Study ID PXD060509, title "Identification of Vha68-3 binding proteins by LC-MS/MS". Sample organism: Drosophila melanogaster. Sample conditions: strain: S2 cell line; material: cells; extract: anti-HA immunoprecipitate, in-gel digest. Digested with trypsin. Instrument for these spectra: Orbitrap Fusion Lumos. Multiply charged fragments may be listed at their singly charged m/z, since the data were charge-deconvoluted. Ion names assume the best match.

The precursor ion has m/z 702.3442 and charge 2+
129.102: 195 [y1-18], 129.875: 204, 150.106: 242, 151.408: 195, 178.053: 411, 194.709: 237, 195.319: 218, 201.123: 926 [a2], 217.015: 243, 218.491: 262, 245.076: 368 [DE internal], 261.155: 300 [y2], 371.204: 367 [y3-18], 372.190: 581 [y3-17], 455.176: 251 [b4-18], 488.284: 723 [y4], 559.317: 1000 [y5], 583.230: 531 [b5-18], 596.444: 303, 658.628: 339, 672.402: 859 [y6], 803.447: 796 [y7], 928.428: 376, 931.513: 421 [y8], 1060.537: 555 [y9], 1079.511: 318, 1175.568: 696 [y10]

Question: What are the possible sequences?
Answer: EVDEQMLAVQNK
Probability correct: 99%